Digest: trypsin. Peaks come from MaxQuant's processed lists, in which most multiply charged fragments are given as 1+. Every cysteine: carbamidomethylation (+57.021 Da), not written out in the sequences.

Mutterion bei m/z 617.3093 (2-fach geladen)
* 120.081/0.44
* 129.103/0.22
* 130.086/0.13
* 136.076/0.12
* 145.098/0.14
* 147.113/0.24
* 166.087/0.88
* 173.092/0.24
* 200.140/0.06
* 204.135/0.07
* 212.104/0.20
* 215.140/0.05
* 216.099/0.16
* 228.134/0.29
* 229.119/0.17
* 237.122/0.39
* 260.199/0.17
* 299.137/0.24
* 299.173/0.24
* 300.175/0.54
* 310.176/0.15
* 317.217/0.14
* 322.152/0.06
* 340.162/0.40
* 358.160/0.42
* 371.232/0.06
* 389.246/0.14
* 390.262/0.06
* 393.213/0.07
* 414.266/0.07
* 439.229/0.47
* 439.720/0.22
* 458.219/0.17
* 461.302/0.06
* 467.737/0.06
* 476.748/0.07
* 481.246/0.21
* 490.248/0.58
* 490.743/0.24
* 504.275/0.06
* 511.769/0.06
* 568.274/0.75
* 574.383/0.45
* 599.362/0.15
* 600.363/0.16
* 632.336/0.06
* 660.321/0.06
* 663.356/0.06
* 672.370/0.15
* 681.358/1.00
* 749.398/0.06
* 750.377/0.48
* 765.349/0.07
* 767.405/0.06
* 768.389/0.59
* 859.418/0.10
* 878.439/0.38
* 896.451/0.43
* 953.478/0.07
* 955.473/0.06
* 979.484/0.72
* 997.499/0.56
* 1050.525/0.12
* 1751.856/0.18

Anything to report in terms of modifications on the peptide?
Negative.

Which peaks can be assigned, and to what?
120.081 -> imm(F), 145.098 -> int TA-CO, 166.087 -> y1, 173.092 -> int TA, 216.099 -> int SQ, 229.119 -> int VE, 237.122 -> y2, 322.152 -> b3-H2O, 340.162 -> b3, 439.229 -> b4, 439.720 -> b8-H2O²⁺, 490.248 -> b9-H2O²⁺, 490.743 -> b9-NH3²⁺, 568.274 -> b5, 681.358 -> b6, 750.377 -> b7-H2O, 768.389 -> b7, 878.439 -> b8-H2O, 896.451 -> b8, 979.484 -> b9-H2O, 997.499 -> b9, 1050.525 -> b10-H2O

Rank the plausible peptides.
  TTHVELSQTAF: high, 99%

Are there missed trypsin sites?
None.

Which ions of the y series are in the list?
y1 and y2.